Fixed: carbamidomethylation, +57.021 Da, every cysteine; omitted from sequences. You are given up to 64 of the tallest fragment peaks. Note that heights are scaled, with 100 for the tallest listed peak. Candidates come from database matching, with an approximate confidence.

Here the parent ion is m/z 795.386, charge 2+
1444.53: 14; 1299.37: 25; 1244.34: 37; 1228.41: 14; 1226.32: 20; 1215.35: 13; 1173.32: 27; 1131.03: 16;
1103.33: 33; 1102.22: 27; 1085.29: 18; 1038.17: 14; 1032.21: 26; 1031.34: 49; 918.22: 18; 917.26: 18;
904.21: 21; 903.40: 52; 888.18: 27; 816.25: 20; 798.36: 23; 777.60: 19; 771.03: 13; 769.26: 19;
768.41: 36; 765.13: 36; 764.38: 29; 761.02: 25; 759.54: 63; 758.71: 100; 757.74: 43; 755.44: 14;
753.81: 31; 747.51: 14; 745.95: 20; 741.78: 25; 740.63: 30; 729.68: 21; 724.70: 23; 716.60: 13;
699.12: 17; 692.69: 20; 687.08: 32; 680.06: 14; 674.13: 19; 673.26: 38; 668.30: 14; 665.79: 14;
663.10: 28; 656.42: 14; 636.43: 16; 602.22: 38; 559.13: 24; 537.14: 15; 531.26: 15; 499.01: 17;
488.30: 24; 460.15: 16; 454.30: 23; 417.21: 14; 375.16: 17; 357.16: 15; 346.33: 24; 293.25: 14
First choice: SSAELAQETANAAAQK (prob. 0.99)
PTMs: none
Formula: C64H108N20O27
Calculated monoisotopic mass: 1588.7693 Da
Explained intensity: 38%
Bonds covered: 8 of 15
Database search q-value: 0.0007
Species: Pseudomonas putida
Neutral mass: 1588.757 Da
Order taken from the database: S1-E4, L5-A6, N11-A12, A14-K16
Ion assignments: 375.16 = b4; 417.21 = y4; 460.15 = a5; 488.30 = y5 or b5; 531.26 = a6; 559.13 = b6; 602.22 = y6; 673.26 = y7; 674.13 = y7 M+1; 687.08 = b7; 798.36 = b8-18; 816.25 = b8; 903.40 = y9; 904.21 = y9 M+1; 917.26 = b9; 1031.34 = y10; 1032.21 = y10 M+1; 1085.29 = b11-17 or y11-17; 1102.22 = b11 or y11; 1173.32 = b12; 1215.35 = y12; 1226.32 = b13-18; 1244.34 = b13

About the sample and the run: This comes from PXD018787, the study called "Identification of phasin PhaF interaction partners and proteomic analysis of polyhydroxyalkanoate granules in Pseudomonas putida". Taxonomy: Pseudomonas putida KT2440. The study identifies proteins interacting with the PHA granule phasin PhaF in Pseudomonas putida KT2440 by His6-PhaF pull-down compared with no-bait controls on Ni-Sepharose. Separately, the PHA granule-associated proteome was determined using granules isolated by glycerol or sucrose gradient methods from cells grown under nitrogen-limited, PHA-accumulating conditions. Recorded for this sample: strain: KT2440; material: PHA granules; medium: M63 nitrogen-limited minimal medium with 15 mM sodium octanoate; time: 24 hours; extract: glycerol gradient granule isolation. Digestion protease: trypsin. Fragmentation: CID; instrument: LTQ Orbitrap Velos. Fragment m/z values are accurate only to about 0.5.